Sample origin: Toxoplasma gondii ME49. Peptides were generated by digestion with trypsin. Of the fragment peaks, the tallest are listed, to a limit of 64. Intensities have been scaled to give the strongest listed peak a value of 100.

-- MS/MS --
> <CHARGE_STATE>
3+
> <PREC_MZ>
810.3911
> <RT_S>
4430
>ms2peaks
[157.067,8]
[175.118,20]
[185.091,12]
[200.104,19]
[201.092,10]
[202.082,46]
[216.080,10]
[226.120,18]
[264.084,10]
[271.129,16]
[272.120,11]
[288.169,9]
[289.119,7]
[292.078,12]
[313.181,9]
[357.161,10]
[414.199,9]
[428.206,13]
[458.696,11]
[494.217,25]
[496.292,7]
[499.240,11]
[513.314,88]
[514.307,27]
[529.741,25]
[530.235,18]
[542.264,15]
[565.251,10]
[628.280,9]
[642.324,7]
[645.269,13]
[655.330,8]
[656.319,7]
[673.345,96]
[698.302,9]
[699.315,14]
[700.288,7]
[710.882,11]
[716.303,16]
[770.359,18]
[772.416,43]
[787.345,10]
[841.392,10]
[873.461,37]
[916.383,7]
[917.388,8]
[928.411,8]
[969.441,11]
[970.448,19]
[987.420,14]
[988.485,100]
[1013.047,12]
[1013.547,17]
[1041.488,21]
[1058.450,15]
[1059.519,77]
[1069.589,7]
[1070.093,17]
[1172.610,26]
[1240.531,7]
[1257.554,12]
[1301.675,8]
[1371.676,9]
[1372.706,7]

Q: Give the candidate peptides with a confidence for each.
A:
- NSSPQMAAEAAAQLADTVC(cam)PQIR: very strong, 99%

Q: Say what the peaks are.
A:
175.118  y1
185.091  SP internal
200.104  AQ internal
202.082  b2
226.120  PQ internal
357.161  PQM internal
496.292  y4-NH3
513.314  y4
628.280  PQMAAE internal
642.324  y11-NH3++
645.269  b6
656.319  y5-NH3
673.345  y5
716.303  b7
772.416  y6
787.345  b8
873.461  y7
916.383  b9
917.388  b9 isotope
987.420  b10
988.485  y8
1058.450  b11
1059.519  y9
1172.610  y10
1240.531  b13-NH3
1257.554  b13